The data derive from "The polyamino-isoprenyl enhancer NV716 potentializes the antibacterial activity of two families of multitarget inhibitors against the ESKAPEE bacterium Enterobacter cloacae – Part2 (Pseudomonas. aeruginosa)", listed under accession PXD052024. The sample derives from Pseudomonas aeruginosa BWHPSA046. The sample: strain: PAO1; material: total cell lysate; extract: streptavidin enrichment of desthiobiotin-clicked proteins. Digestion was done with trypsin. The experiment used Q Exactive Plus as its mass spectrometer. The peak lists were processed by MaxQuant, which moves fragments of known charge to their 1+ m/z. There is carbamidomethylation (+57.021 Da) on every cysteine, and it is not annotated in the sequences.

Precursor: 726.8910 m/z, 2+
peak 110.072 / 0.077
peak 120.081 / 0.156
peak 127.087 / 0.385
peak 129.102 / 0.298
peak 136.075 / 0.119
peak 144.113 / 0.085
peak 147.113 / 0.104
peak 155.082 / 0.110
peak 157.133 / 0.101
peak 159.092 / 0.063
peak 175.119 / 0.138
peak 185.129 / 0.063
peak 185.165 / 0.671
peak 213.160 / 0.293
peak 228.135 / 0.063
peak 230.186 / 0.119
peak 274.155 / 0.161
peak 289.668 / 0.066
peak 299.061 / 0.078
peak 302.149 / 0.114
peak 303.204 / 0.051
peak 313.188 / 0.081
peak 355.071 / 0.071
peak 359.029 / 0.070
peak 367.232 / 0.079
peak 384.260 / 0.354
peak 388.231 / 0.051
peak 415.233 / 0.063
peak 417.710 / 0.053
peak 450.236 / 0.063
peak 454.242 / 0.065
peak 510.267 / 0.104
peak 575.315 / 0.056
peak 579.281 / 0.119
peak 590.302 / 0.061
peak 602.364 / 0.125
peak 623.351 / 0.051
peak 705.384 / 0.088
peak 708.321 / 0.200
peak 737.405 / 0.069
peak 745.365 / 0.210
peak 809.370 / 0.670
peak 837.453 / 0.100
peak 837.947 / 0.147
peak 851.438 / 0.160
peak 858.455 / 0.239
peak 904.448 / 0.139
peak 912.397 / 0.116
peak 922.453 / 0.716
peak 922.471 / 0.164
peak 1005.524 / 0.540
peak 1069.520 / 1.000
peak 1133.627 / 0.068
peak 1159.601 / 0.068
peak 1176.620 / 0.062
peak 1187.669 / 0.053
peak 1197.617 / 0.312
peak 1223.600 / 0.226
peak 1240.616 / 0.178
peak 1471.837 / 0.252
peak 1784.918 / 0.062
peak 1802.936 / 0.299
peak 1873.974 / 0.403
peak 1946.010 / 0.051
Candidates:
1. VIK[Carbamyl]FLTEEM[Oxidation]GVK [90%]
PTMs: carbamylation on K3 and oxidation on M9
Formula: C65H109N15O20S
Theoretical neutral mass: 1451.7694 Da
Error: -1.3 ppm
Backbone bonds with an ion: 9 of 11
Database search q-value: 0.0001
Species: Pseudomonas aeruginosa
Ion assignments: y1 (147.113) | y3 (303.204) | y4 (450.236) | y5 (579.281) | y6 (708.321) | y7 (809.370) | y8 (922.453) | y9 (1069.520) | y10 (1240.616) | b2 (213.160) | b3 (384.260) | y1-H2O (129.102) | y8-CH4SO (858.455) | y8-H2O (904.448) | y9-CH4SO (1005.524) | y10-CH4SO (1176.620) | y10-NH3 (1223.600) | b3-NH3 (367.232) | a2 (185.165) | immonium F (120.081)